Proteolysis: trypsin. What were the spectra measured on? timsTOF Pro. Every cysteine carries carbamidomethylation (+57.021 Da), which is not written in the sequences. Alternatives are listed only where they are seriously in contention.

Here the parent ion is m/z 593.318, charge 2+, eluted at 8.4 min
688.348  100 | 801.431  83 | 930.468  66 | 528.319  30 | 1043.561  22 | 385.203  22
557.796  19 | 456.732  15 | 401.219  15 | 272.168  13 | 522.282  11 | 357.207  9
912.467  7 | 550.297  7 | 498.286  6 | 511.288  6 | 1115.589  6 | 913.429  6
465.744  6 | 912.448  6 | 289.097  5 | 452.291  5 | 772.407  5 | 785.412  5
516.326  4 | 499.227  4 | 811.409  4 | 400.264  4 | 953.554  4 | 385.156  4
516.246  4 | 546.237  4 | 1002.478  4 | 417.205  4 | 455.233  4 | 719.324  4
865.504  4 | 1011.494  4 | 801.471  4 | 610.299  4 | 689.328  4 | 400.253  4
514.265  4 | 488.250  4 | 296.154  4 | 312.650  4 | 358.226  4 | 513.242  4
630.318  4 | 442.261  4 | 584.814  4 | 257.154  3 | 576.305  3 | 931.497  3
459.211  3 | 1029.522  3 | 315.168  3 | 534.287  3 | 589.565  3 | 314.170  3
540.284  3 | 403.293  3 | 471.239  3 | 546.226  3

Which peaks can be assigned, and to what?
y2 at 272.168; int(ALE) at 314.170; a4 at 357.207; b4 at 385.203; y3 at 400.264; y6(2+) at 401.219; y7-18(2+) at 456.732; y7(2+) at 465.744; b5 at 498.286; y4-17 at 511.288; int(LELC) at 516.246; y8(2+) at 522.282; y4 at 528.319; y9(2+) at 557.796; y5 at 688.348; y6 at 801.431; y7-18 at 912.467; y7 at 930.468; y8 at 1043.561

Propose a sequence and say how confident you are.
AALELCQKPR (almost certain, 99%)

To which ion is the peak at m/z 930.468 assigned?
m/z 930.468 is due to y7, that is, the last 7 residues (ELCQKPR), charge 1+.

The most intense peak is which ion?
Peak at m/z 688.348, assigned y5: the last 5 residues (CQKPR), charge 1+.

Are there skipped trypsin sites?
No, none.

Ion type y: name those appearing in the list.
y2, y3, y4, y5, y6, y7, y8 and y9.